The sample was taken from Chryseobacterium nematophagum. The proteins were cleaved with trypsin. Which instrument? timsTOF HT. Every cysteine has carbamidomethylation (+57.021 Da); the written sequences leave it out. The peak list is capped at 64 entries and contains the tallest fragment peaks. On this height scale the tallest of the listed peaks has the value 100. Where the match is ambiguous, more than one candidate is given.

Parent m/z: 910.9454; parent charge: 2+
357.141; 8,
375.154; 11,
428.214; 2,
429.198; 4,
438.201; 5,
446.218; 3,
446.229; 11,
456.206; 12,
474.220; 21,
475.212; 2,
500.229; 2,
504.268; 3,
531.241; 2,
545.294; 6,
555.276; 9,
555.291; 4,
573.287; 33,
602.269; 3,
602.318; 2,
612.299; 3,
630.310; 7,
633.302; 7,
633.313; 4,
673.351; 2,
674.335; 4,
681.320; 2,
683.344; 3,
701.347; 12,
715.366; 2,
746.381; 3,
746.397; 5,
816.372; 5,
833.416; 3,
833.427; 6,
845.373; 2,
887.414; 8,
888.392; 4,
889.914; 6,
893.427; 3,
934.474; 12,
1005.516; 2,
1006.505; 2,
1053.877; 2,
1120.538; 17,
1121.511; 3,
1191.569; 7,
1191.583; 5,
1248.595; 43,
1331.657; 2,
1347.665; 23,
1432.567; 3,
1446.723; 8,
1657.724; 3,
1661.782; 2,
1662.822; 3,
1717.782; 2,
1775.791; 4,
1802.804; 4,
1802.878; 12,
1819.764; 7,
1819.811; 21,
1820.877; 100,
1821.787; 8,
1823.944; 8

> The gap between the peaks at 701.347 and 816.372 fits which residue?
The two peaks differ by 115.025; this matches aspartate (D), residue mass 115.027.

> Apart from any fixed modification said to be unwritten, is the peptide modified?
No modifications to list.

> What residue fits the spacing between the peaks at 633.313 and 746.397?
That is a gap of 113.084, so it matches leucine or isoleucine (L/I) (residue mass 113.084).

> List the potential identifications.
TGSEVVGADATSIEDLEK 99%

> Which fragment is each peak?
357.14: b4-18
375.15: b4
456.21: b5-18
474.22: b5
504.27: y4
545.29: a6
555.28: b6-18
573.29: b6
602.32: a7
612.30: b7-18
630.31: b7
633.31: y5
673.35: a8
674.34: y13(2+)
683.34: b8-18
701.35: b8
715.37: y14-17(2+)
746.40: y6
816.37: b9
833.43: y7
887.41: b10
934.47: y8
1005.52: y9
1120.54: y10
1191.57: y11
1248.60: y12
1347.67: y13
1446.72: y14
1662.82: y16
1820.88: precursor

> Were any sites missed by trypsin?
Missed sites: 0.